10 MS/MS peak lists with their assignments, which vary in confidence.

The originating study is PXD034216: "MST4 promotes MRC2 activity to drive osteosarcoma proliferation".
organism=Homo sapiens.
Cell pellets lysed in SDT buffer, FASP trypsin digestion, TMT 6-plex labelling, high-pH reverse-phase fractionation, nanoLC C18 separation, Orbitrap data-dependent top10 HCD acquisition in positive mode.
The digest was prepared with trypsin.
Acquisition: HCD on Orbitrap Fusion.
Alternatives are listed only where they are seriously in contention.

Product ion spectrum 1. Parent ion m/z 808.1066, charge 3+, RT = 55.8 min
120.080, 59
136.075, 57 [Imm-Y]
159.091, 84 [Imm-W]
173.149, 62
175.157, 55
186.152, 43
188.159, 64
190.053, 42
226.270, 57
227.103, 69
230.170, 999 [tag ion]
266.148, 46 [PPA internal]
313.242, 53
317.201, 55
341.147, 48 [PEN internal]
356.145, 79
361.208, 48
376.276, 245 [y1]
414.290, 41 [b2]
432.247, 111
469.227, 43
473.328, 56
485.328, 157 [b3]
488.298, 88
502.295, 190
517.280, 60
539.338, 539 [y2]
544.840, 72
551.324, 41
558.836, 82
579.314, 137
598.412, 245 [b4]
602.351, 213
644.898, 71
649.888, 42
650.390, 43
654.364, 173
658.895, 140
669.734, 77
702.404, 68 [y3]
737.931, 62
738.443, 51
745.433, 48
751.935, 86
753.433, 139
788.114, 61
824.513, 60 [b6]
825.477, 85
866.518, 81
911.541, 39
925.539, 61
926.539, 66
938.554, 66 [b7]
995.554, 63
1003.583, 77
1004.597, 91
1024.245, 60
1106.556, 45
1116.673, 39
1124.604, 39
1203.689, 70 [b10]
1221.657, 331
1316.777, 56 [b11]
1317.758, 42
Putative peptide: (+229.16)-LAALPENPPAIDW(+31.99)AYYK(+229.16) [85%]
Molecular formula: C109[13C]8H174N22[15N]2O31; Monoisotopic mass: 2421.2986 Da; Mass error: -0.3 ppm; Precursor neutral mass: 2421.298 Da; Residues the ladder does not order: L1-A2, P5-E6, P8-A10, D12-A14

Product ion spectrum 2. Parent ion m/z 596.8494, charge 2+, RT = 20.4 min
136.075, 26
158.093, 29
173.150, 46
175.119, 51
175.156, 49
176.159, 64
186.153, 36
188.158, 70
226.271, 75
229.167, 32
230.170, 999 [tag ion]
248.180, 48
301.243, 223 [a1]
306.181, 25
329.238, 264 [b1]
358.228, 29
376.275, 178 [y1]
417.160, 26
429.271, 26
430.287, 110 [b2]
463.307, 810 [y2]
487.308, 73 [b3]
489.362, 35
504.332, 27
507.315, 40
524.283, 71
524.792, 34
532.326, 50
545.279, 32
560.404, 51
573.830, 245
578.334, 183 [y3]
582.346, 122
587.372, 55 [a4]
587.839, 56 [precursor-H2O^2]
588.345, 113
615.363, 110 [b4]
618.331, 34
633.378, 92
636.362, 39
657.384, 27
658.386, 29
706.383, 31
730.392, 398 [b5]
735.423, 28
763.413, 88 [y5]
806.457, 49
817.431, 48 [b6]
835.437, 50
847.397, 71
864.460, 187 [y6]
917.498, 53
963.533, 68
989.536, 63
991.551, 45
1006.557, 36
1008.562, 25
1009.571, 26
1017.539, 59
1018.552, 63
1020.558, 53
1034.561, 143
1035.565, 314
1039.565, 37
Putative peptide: (+229.16)-VTGQN(+0.98)SK(+229.16) [99%]
Molecular formula: C45[13C]8H91N11[15N]2O17; Monoisotopic mass: 1191.6865 Da; Mass error: -1.9 ppm; Precursor neutral mass: 1191.684 Da; Residues the ladder does not order: none

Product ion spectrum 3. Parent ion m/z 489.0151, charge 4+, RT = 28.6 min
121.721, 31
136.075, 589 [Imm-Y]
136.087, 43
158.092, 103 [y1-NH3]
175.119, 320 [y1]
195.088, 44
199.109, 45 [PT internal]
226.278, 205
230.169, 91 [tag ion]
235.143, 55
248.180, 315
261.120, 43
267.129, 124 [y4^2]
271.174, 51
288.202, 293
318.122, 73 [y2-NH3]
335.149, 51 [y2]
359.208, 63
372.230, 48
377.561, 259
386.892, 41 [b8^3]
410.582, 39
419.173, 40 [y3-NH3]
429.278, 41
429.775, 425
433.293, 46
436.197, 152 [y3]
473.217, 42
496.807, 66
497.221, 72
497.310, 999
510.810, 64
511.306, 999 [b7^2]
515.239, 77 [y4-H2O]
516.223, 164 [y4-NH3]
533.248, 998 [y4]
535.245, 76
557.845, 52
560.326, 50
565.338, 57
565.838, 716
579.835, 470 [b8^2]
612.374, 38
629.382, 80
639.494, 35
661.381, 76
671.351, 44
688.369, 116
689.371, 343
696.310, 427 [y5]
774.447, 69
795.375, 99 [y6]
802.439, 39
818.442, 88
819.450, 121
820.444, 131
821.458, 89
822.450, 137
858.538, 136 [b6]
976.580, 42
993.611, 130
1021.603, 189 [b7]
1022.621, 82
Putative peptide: TK(+229.16)QTLGYHVYPTC(+57.02)R [90%]
Molecular formula: C84[13C]4H138N23[15N]O24S; Monoisotopic mass: 1952.0141 Da; Mass error: +8.8 ppm; Precursor neutral mass: 1952.031 Da; Residues the ladder does not order: T1-G6

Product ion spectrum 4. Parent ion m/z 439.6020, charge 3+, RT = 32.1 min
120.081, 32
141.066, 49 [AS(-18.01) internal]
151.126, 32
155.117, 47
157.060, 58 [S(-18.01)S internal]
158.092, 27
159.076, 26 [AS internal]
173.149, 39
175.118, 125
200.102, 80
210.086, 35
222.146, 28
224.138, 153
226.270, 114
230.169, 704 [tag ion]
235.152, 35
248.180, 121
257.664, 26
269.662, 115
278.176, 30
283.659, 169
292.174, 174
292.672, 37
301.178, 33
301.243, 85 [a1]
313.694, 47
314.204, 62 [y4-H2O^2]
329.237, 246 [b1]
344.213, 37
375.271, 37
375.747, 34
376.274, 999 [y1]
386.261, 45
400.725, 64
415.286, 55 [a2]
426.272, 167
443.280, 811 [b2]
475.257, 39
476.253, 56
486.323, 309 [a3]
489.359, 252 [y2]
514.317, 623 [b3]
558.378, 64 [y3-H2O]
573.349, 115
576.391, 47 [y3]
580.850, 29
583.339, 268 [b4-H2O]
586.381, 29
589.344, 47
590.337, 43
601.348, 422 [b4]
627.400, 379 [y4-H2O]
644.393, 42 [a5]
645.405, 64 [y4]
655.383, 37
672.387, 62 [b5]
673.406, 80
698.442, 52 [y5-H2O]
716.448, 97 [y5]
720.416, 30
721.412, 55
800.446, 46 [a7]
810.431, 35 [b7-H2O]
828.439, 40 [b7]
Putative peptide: (+229.16)-VNASAS(-18.01)SLK(+229.16) [80%] or (+229.16)-VNASASS(-18.01)LK(+229.16) [10%]
Too few site-determining ions to place the modification firmly.
Precursor neutral mass: 1315.784 Da

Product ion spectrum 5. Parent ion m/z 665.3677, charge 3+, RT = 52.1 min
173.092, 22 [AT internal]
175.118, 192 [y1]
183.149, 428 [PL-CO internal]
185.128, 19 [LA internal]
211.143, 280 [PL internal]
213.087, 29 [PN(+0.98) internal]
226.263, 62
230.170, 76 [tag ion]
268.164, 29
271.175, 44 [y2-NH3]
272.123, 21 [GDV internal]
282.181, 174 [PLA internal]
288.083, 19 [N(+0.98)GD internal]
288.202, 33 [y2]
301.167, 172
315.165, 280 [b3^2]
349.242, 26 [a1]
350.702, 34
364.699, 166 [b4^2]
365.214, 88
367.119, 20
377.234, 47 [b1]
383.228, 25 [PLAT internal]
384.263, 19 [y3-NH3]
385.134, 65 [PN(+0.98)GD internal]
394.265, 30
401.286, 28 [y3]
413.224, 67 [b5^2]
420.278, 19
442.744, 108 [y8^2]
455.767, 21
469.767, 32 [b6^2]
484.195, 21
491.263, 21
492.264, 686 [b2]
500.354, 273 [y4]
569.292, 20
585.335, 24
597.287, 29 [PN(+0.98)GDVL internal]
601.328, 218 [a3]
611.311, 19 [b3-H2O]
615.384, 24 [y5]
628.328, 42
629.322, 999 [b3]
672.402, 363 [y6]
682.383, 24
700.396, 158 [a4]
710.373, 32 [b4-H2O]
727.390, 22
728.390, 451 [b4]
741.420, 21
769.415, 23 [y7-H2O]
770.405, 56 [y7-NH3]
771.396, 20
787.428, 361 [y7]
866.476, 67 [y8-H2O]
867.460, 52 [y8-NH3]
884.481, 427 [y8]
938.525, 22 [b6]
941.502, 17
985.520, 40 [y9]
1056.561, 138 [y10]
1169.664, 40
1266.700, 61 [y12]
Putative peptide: (+229.16)-FDHVPLATPN(+0.98)GDVLIR [99%]
Molecular formula: C88[13C]4H145N22[15N]O26; Monoisotopic mass: 1993.0836 Da; Mass error: -1.2 ppm; Precursor neutral mass: 1993.081 Da; Residues the ladder does not order: none

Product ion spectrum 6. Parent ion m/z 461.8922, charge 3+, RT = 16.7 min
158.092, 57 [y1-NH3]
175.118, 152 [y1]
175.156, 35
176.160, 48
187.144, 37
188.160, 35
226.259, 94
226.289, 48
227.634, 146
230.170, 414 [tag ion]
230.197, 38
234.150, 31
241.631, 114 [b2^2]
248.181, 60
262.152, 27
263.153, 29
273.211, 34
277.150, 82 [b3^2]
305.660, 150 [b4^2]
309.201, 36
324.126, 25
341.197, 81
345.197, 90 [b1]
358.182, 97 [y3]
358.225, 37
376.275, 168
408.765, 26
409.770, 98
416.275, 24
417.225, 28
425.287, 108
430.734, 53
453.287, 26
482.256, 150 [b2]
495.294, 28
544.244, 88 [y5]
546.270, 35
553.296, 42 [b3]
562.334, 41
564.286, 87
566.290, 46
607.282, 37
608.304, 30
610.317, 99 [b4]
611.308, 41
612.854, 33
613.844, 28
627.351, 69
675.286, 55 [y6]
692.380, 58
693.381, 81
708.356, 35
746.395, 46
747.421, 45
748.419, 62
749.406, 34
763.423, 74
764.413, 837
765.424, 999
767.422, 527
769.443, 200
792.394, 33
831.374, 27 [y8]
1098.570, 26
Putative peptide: (+229.16)-DHAGVMGES(-18.01)NR [85%]
Molecular formula: C53[13C]4H91N18[15N]O19S; Monoisotopic mass: 1382.6564 Da; Mass error: -1.2 ppm; Precursor neutral mass: 1382.655 Da; Residues the ladder does not order: G7-E8, S9-N10

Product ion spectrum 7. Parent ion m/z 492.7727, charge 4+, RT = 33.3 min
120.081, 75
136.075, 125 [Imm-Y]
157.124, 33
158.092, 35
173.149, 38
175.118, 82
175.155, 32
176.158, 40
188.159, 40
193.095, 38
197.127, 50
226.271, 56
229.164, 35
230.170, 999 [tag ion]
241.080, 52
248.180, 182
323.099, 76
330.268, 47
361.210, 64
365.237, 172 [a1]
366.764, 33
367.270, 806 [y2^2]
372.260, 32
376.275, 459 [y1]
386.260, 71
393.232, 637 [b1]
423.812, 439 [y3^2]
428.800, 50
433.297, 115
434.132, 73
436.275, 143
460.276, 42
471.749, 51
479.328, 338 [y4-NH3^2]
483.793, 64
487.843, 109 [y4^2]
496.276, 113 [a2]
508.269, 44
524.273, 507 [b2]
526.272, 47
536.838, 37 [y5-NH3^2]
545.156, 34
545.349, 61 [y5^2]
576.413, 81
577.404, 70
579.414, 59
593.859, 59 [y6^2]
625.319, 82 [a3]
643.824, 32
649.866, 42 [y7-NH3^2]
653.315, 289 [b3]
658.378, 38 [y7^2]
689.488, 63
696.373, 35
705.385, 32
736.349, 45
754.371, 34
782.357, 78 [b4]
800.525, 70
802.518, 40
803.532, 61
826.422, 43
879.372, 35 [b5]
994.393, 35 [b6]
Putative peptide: (+229.16)-YMEEN(-17.03)DQLK(+229.16)K(+229.16) [60%] or (+229.16)-YMEENDQ(-17.03)LK(+229.16)K(+229.16) [15%]
Too few site-determining ions to place the modification firmly.
Precursor neutral mass: 1967.062 Da

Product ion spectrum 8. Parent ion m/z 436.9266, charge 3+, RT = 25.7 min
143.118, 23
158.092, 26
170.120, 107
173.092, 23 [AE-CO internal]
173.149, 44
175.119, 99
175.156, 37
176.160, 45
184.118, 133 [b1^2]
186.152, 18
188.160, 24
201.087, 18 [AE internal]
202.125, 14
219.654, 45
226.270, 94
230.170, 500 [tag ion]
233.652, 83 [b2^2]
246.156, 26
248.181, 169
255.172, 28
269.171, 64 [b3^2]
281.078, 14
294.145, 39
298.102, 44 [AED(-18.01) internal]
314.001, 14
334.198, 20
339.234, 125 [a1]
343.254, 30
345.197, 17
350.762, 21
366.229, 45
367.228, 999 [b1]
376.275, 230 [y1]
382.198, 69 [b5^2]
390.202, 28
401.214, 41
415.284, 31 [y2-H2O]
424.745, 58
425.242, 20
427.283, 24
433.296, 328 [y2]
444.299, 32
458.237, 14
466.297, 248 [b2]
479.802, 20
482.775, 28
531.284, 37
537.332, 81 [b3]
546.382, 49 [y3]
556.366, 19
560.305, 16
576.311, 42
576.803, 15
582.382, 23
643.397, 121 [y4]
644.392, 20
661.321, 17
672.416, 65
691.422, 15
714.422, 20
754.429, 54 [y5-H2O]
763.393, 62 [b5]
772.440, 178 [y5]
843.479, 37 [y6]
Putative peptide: (+229.16)-HVAED(-18.01)LGK(+229.16) [85%]
Molecular formula: C53[13C]8H99N13[15N]2O16; Monoisotopic mass: 1307.7603 Da; Mass error: -1.8 ppm; Precursor neutral mass: 1307.758 Da; Residues the ladder does not order: none

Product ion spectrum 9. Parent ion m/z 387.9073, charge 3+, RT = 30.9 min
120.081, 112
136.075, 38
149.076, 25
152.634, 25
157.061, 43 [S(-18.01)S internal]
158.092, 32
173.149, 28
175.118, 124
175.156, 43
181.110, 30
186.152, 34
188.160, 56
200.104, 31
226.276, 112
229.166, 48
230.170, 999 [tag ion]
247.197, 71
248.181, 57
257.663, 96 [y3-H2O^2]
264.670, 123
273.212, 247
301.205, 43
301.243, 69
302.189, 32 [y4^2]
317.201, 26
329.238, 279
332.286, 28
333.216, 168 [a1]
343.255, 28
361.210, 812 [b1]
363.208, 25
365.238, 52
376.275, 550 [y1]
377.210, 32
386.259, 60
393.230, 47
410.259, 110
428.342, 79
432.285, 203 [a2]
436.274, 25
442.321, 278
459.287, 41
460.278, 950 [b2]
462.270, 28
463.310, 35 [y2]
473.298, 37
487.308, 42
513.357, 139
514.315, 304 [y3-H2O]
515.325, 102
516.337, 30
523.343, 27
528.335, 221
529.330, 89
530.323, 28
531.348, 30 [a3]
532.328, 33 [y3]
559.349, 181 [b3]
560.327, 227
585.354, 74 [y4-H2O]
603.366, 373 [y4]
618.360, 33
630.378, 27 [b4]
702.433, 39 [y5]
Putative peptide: (+229.16)-MVVAS(-18.01)SK(+229.16) [80%] or (+229.16)-MVVASS(-18.01)K(+229.16) [10%]
Too few site-determining ions to place the modification firmly.
Precursor neutral mass: 1160.700 Da

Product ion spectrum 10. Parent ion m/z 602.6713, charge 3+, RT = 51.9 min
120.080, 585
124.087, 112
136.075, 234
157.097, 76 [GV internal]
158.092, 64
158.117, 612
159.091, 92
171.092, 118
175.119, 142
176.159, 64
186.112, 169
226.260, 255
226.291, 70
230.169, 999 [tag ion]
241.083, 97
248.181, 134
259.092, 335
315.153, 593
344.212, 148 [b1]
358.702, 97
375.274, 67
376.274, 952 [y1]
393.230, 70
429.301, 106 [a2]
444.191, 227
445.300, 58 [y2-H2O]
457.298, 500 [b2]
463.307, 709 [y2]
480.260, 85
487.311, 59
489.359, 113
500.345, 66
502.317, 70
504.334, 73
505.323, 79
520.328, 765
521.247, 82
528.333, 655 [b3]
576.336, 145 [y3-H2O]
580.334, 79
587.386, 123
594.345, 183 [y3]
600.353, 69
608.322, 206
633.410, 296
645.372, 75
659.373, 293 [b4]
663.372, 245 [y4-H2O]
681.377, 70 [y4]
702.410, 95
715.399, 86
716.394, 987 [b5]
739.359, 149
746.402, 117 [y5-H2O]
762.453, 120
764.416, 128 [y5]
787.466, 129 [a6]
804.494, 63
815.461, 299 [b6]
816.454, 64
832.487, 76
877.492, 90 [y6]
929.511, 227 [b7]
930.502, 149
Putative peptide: (+229.16)-NLAMGVNLT(-18.01)SMSK(+229.16) [55%] or (+229.16)-NLAMGVNLTS(-18.01)MSK(+229.16) [35%]
Too few site-determining ions to place the modification firmly.
Precursor neutral mass: 1804.992 Da